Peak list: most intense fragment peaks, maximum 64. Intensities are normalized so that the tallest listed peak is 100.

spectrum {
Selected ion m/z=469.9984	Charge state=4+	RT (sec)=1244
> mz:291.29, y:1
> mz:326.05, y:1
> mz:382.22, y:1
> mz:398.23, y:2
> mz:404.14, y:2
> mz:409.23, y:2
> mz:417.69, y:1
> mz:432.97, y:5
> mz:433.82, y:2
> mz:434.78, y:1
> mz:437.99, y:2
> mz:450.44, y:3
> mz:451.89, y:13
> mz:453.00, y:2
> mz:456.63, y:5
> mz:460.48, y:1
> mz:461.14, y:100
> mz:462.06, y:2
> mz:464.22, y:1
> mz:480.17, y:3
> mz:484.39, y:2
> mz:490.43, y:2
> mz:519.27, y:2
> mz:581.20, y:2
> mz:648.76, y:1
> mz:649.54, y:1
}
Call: VAHSDK[+229.1629]PGSTSTASFR (0.80)
Neutral mass: 1875.964 Da
Labelled peaks:
  409.23 y3
  480.17 y4

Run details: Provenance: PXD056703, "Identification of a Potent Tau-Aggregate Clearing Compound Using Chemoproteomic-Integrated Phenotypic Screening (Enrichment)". Sample from Homo sapiens. Sample conditions: strain: SH-SY5Y; material: cell lysate; extract: streptavidin enrichment of probe-labelled proteins. The proteins had been digested by trypsin. The mass spectrometer used was Orbitrap Fusion Lumos, with CID as the fragmentation method. MS2 resolution: low (0.5 m/z tolerance).